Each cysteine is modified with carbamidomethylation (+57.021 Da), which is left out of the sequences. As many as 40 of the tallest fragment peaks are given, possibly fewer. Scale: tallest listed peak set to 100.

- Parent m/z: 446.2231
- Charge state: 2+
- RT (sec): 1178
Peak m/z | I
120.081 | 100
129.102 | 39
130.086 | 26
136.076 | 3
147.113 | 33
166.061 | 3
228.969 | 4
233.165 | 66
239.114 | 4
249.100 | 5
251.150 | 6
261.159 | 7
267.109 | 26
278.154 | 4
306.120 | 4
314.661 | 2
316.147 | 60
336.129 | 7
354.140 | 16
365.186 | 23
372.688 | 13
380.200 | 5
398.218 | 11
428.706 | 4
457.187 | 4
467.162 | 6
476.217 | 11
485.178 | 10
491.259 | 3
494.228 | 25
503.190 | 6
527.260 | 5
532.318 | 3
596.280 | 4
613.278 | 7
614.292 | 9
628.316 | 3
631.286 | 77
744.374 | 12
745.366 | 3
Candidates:
1. FIHESMK | 99%
Theoretical neutral mass: 890.4320 Da; Share of listed intensity explained: 92%; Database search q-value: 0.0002; Measured neutral mass: 890.432 Da; Stretches of unproven order: none
Peaks accounted for: imm(F) 120.081 | y(1)-H2O+ 129.102 | y(1)-NH3+ 130.086 | y(1)+ 147.113 | a(2)+ 233.165 | HE-CO internal 239.114 | HE-H2O internal 249.100 | IH internal 251.150 | b(2)+ 261.159 | HE internal 267.109 | y(2)+ 278.154 | y(5)++ 316.147 | HES-H2O internal 336.129 | HES internal 354.140 | y(3)+ 365.186 | y(6)++ 372.688 | b(3)+ 398.218 | y(4)-H2O+ 476.217 | HESM internal 485.178 | y(4)+ 494.228 | b(4)+ 527.260 | b(5)-H2O+ 596.280 | y(5)-H2O+ 613.278 | b(5)+ 614.292 | y(5)+ 631.286 | y(6)+ 744.374

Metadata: Recorded for this sample: organism: Metallosphaera javensis and Candidatus Micrarchaeota ARM-1; material: whole cells; treatment: co-culture with symbiont ARM-1. Digestion of the proteins employed trypsin. Spectra from Orbitrap Exploris 480, fragmentation method HCD.